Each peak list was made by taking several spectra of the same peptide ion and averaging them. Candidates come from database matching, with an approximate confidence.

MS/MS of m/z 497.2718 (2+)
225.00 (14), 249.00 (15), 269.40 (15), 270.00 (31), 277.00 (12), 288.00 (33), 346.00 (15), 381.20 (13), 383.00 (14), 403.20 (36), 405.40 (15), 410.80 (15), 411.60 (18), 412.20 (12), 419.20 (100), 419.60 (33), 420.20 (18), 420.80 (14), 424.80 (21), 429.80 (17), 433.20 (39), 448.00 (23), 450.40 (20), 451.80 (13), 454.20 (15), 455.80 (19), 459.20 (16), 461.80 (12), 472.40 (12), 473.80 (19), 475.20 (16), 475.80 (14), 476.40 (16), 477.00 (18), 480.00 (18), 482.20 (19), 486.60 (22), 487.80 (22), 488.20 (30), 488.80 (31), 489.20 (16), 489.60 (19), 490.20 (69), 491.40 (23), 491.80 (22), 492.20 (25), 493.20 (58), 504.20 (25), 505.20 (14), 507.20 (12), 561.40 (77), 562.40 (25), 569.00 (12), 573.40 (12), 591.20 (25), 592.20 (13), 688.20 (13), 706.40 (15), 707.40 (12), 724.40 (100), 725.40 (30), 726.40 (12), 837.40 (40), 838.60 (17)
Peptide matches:
#1 GVLYASDLR | 0.99
PTMs: none
Elemental formula: C44H72N12O14
Theoretical neutral mass: 992.5291 Da
Bonds covered: 6 of 8
Assignments: b3 at 270.00, y2 at 288.00, y3 at 403.20, y7++ at 419.20, b4 at 433.20, precursor-H2O++ at 488.20, y4 at 490.20, y4 M+1 at 491.40, b5 at 504.20, y5 at 561.40, y5 M+1 at 562.40, b6 at 591.20, y6 at 724.40, y6 M+1 at 725.40, y7 at 837.40, y7 M+1 at 838.60

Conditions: The sample originates from Danio rerio. Peptide fragmentation: CID. Expect fragment mass errors of up to 0.5 m/z.